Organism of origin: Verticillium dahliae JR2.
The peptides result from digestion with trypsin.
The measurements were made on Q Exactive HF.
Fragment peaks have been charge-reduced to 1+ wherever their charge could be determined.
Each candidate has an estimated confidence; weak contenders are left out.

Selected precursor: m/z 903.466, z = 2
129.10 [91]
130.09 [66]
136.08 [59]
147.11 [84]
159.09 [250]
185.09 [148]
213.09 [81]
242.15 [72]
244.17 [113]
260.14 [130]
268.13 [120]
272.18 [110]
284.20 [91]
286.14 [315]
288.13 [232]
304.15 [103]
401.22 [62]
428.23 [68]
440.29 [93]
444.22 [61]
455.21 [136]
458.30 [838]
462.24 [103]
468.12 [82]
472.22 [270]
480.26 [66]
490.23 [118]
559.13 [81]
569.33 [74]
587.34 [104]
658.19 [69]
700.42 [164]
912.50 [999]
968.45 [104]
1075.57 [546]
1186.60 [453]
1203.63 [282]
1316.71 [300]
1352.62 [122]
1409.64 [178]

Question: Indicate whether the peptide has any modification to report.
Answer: No reportable modification.

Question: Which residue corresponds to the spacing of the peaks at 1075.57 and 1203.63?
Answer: They sit 128.06 apart, and that matches glutamine (Q) (residue mass 128.06).

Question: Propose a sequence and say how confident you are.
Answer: TTTWIQYPDIEPTLK (99%)

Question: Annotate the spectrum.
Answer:
y1-H2O 129.10
y1-NH3 130.09
imm Y 136.08
y1 147.11
imm W 159.09
b2-H2O 185.09
internal PD 213.09
internal IQ 242.15
internal TW-CO 260.14
b3-H2O 286.14
internal TW 288.13
b3 304.15
internal TWI 401.22
internal WIQ 428.23
y4-H2O 440.29
internal PDIE 455.21
y4 458.30
a4 462.24
b4-H2O 472.22
b4 490.23
y5-H2O 569.33
y5 587.34
y6 700.42
y8 912.50
y9 1075.57
y10-NH3 1186.60
y10 1203.63
y11 1316.71

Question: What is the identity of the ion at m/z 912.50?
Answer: m/z 912.50 = y8; the last 8 residues (PDIEPTLK), charge 1+.

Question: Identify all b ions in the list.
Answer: b3 and b4.

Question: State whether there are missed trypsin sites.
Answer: Zero.